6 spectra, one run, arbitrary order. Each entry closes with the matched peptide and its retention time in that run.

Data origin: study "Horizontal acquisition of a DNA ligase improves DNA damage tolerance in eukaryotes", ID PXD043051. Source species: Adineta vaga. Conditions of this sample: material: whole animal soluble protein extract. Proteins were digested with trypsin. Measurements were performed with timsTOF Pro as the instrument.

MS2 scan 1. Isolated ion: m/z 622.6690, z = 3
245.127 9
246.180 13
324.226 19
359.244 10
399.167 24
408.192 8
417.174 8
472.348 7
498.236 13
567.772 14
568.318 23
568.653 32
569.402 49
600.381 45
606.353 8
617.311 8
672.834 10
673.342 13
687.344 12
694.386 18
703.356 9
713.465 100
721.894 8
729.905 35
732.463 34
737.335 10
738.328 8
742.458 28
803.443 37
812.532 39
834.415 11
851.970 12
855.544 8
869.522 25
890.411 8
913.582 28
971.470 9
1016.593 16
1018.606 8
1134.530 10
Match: YPFASNGLFHYPLLVK (secure, 99%)
Matched peaks: y2 (246.180); int PLL (324.226); b3 (408.192); y4 (472.348); b10²⁺ (567.772); y15³⁺ (568.318); y15³⁺ M+1 (568.653); y5 (569.402); y12²⁺ (694.386); y13²⁺ (729.905); y6 (732.463); b7 (737.335); y14²⁺ (803.443); y15²⁺ (851.970); y7 (869.522); y8 (1016.593); b10 (1134.530)
Elution time: 77.0 minutes

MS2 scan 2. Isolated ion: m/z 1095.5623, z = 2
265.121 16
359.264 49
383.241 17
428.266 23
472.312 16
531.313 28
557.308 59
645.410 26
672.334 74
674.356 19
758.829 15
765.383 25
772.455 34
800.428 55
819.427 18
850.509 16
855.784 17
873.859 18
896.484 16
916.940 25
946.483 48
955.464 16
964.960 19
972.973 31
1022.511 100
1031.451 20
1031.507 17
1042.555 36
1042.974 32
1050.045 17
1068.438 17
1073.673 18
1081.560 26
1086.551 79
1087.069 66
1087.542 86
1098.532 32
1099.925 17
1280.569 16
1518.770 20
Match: WLKEDKLEC[+57.0215]SEQLGDLVK (secure, 99%)
Matched peaks: y3 (359.264); b3 (428.266); y5 (531.313); b4 (557.308); b5 (672.334); y7 (772.455); b6 (800.428); b7-NH3 (896.484); b16²⁺ (972.973); b17²⁺ (1022.511); b8 (1042.555); prec-H2O²⁺ (1086.551); y13 (1518.770)
Elution time: 54.7 minutes

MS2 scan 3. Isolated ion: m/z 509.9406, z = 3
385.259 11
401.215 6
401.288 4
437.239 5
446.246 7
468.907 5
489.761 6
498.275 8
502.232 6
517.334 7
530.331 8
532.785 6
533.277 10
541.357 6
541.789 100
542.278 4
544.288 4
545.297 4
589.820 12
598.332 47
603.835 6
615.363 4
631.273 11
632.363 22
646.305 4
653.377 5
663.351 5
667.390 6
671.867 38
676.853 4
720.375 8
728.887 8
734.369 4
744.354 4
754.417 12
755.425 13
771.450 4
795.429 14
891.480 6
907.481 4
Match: ANFISSHTERPLR (secure, 99%)
Matched peaks: y3 (385.259); b4 (446.246); y8-NH3²⁺ (489.761); y8²⁺ (498.275); y9-H2O²⁺ (532.785); b5 (533.277); y4 (541.357); y9²⁺ (541.789); y10-NH3²⁺ (589.820); y10²⁺ (598.332); y5-NH3 (653.377); y11-NH3²⁺ (663.351); y11²⁺ (671.867); y12-NH3²⁺ (720.375); y12²⁺ (728.887); y6-NH3 (754.417); y6 (771.450); y7-NH3 (891.480)
Elution time: 21.3 minutes

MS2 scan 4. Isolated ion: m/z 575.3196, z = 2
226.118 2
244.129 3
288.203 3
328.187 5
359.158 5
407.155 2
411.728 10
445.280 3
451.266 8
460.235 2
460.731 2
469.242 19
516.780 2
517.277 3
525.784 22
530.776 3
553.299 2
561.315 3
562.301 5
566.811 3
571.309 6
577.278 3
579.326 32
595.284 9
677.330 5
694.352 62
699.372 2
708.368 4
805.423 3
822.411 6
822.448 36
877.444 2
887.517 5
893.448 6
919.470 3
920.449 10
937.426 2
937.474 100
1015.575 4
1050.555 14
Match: VIDKDQYLR (secure, 99%)
Matched peaks: int DK (244.129); y2 (288.203); b3 (328.187); int DKD (359.158); int DQY (407.155); y6²⁺ (411.728); y3 (451.266); y7-H2O²⁺ (460.235); y7-NH3²⁺ (460.731); y7²⁺ (469.242); y8-H2O²⁺ (516.780); y8²⁺ (525.784); b5-H2O (553.299); y4-H2O (561.315); y4-NH3 (562.301); b5 (571.309); y4 (579.326); y5-NH3 (677.330); y5 (694.352); b6 (699.372); y6-NH3 (805.423); y6 (822.448); y7-H2O (919.470); y7-NH3 (920.449); y7 (937.474); y8 (1050.555)
Elution time: 20.8 minutes

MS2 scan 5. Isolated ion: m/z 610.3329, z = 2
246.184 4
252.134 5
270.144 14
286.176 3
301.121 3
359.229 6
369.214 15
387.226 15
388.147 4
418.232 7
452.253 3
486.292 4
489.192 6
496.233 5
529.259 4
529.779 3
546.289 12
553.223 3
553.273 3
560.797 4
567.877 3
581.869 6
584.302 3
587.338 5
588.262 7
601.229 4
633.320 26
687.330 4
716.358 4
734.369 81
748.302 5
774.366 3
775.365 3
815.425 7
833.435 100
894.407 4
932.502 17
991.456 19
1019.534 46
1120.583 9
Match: VTSVVTSQGDVK (secure, 99%)
Matched peaks: y2 (246.184); b3-H2O (270.144); int SVV (286.176); a4 (359.229); b4-H2O (369.214); b4 (387.226); int SQGD (388.147); y4 (418.232); b5 (486.292); y5-NH3 (529.259); y5 (546.289); y11²⁺ (560.797); b6 (587.338); y6 (633.320); y7-H2O (716.358); y7 (734.369); y8-H2O (815.425); y8 (833.435); y9 (932.502); y10 (1019.534); y11 (1120.583)
Elution time: 19.1 minutes

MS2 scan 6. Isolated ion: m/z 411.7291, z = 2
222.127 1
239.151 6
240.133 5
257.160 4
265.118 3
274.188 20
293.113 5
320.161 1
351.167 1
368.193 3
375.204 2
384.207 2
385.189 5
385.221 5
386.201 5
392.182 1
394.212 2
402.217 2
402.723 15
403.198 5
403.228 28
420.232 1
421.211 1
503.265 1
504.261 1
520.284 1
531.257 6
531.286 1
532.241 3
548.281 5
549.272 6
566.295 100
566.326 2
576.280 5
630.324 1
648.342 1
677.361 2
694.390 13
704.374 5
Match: GAKYEVR (secure, 99%)
Matched peaks: b3-H2O (239.151); b3-NH3 (240.133); b3 (257.160); int YE-CO (265.118); y2 (274.188); int YE (293.113); y3-H2O (385.221); y3-NH3 (386.201); int YEV (392.182); b4-H2O (402.217); prec-H2O²⁺ (402.723); b4-NH3 (403.198); y3 (403.228); b4 (420.232); int KYE (421.211); b5-H2O (531.257); b5-NH3 (532.241); y4-H2O (548.281); b5 (549.272); y4 (566.295); b6-H2O (630.324); b6 (648.342); y5-NH3 (677.361); y5 (694.390)
Elution time: 1.9 minutes